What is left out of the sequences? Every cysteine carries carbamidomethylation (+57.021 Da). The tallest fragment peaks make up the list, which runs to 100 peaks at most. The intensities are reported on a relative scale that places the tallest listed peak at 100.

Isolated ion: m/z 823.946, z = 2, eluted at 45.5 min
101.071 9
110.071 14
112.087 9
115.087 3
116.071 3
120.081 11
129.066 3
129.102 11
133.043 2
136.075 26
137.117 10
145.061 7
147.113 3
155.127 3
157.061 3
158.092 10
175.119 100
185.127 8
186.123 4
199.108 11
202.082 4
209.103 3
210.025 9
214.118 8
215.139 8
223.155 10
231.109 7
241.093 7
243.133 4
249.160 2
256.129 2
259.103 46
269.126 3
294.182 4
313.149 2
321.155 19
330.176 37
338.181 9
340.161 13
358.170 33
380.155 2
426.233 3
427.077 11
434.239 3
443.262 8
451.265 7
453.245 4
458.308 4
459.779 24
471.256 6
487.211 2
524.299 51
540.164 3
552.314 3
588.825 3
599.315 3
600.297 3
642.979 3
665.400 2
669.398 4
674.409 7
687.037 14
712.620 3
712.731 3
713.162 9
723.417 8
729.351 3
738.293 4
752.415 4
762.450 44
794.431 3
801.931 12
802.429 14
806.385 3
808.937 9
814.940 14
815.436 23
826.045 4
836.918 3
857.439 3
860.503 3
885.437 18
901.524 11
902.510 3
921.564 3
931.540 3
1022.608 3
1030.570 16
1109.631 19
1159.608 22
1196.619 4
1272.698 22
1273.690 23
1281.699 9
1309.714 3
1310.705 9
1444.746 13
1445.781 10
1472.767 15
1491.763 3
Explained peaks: R-NH3 immonium (112.087); Y immonium (136.075); b2 (145.061); y1-NH3 (158.092); y1 (175.119); b3 (202.082); int GGV (214.118); int LT (215.139); a4 (231.109); b4-H2O (241.093); int LE (243.133); b4 (259.103); y2-NH3 (321.155); a5 (330.176); y2 (338.181); b5-H2O (340.161); b5 (358.170); y3-NH3 (434.239); a6 (443.262); y3 (451.265); b6-H2O (453.245); y7 2+ (459.779); b6 (471.256); y8 2+ (524.299); y4 (552.314); y9 2+ (588.825); b7 (600.297); y5 (665.400); y6 (762.450); prec-H2O 2+ (814.940); prec-NH3 2+ (815.436); b9 (885.437); y7-NH3 (901.524); y8-NH3 (1030.570); y9-NH3 (1159.608); b12 (1196.619); y10-NH3 (1272.698); b13 (1309.714); b14 (1472.767)
Hits:
1. SGGGVLEERPLTLYR (0.99)
Formula: C72H119N21O23
Theoretical neutral mass: 1645.8788 Da
Protein's organism: Homo sapiens
Order not fixed by the main ion series: S1-G2

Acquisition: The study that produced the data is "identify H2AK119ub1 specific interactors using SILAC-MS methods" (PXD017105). This one is from Homo sapiens. The study seeks nuclear proteins that bind specifically to nucleosomes carrying H2A lysine 119 monoubiquitination. Immobilised unmodified H2A or H2AK119ub1 mononucleosomes were incubated with SILAC light or heavy 293T nuclear extracts, and the pull-downs were combined and analysed in forward and label-swapped reverse experiments, each in duplicate. Sample details: strain: HEK293T; material: nuclear extract pull-down; extract: mononucleosome pull-down, in-gel digest; bait: H2AK119ub1 mononucleosome and unmodified H2A mononucleosome mixed. The digestion used trypsin. The fragmentation method was HCD, and the measurements were made on Q Exactive.